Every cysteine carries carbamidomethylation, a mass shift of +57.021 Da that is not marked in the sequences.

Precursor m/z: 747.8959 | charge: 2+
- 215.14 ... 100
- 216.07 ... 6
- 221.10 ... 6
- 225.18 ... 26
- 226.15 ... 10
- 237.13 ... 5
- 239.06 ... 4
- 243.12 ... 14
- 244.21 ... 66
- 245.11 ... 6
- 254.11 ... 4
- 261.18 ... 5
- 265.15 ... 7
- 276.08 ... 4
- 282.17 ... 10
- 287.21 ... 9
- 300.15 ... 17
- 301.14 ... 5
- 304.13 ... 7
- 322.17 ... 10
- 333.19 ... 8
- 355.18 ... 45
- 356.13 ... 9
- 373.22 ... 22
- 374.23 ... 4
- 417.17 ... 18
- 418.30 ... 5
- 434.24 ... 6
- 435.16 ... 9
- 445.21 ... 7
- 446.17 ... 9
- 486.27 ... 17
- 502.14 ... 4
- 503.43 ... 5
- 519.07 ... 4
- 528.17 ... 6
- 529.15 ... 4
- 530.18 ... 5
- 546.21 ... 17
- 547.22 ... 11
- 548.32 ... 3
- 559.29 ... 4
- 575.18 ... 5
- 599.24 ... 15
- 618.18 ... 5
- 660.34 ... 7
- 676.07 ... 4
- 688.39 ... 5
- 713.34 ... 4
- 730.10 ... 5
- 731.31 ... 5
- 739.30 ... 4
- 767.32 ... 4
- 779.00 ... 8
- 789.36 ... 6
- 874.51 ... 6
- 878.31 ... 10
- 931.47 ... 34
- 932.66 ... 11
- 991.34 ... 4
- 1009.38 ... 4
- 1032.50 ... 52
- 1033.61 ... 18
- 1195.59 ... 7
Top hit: EIGYTGQFLIEPK [confident]
PTMs: none | Calculated monoisotopic mass: 1493.7766 Da | Precursor error: +0.4 ppm | Bonds covered: 9 of 12 | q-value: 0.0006 | From protein: Xylose isomerase (xylA, P0CI80) | Position in protein: 228-240 | Taxon: Bacillus subtilis | Neutral mass: 1493.777 Da
Fragment matches: a2 (215.14), b2-H2O (225.18), b2 (243.12), y2 (244.21), b3-H2O (282.17), b3 (300.15), y3-H2O (355.18), y3 (373.22), y3 isotope (374.23), a4 (435.16), b4-H2O (445.21), b4-NH3 (446.17), y4 (486.27), b5-H2O (546.21), y5 (599.24), y7 (874.51), b8-H2O (878.31), y8 (931.47), y8 isotope (932.66), b9 (1009.38), y9 (1032.50), y9 isotope (1033.61), y10 (1195.59)

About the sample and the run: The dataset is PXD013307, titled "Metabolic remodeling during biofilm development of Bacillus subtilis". The biological material was derived from Bacillus subtilis subsp. subtilis NCIB 3610 = ATCC 6051 = DSM 10. Sample details: strain: NCIB 3610; material: pellicle biofilm cells; time: 28 h. The proteins underwent trypsin digestion. Tandem mass spectra were obtained by HCD. Fragment masses are of low resolution, good to about 0.5 m/z.